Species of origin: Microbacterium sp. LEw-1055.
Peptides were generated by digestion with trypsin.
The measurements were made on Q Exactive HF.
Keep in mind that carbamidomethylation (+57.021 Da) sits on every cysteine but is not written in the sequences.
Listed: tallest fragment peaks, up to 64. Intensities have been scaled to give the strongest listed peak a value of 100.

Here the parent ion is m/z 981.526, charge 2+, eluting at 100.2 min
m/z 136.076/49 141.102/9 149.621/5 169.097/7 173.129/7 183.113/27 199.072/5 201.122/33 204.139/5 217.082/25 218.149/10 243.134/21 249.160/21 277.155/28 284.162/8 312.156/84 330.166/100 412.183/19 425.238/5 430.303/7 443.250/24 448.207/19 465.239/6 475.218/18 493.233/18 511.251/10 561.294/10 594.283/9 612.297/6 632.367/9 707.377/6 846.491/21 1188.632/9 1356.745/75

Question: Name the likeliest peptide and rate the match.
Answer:
1. LSELYPAGGEVTISDLVAK (0.99)

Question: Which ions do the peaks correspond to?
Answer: imm(Y) (136.08), int. PA-CO (141.10), int. PA (169.10), a2 (173.13), b2-H2O (183.11), int. SE-H2O (199.07), b2 (201.12), int. SE (217.08), y2 (218.15), int. EL (243.13), int. LY-CO (249.16), int. LY (277.16), b3-H2O (312.16), b3 (330.17), int. PAGGE (412.18), b4-H2O (425.24), y4 (430.30), b4 (443.25), int. PAGGEV (511.25), y6 (632.37), y8 (846.49), y14 (1356.75)

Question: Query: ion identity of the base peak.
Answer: The peak at m/z 330.166 is b3: the first 3 residues (LSE), charge 1+.

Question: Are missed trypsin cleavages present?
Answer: None present.